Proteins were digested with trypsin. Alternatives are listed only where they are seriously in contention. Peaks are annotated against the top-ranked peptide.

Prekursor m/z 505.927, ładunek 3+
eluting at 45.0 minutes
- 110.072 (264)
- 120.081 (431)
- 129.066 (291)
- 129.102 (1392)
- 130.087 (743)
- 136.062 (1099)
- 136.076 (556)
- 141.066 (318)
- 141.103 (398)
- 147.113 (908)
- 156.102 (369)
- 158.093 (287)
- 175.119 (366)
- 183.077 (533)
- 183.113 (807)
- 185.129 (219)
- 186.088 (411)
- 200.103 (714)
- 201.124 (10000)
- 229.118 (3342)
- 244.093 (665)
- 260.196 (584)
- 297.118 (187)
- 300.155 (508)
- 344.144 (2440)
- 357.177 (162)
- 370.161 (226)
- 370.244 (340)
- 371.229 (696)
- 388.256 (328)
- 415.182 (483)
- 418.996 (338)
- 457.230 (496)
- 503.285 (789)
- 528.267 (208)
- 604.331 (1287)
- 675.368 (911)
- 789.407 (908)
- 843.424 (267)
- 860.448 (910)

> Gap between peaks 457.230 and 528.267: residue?
The interval measures 71.037 and matches alanine (A), residue mass 71.037.

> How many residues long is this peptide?
Its length is 14 residues.

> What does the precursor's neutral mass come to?
Neutral mass = 3 × (m/z − 1.00728) = 1514.759 Da.

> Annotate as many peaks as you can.
y1-H2O 129.102, y1-NH3 130.087, y1 147.113, int(AN-CO) 158.093, int(LA) 185.129, int(AN) 186.088, int(AQ) 200.103, a2 201.124, b2 229.118, int(DQ) 244.093, y2 260.196, int(DLA) 300.155, b3 344.144, int(DQL) 357.177, y3-H2O 370.244, y3-NH3 371.229, y3 388.256, b4 457.230, y4 503.285, b5 528.267, y5 604.331, y6 675.368, y7 789.407, y8-NH3 843.424, y8 860.448

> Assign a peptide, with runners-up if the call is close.
* DLDLAQANATDQLK | confident, 99%

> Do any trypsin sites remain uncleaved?
None were missed.

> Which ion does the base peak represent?
Ion: a2. m/z: 201.124. Corresponds to the first 2 residues (DL), charge 1+, minus CO.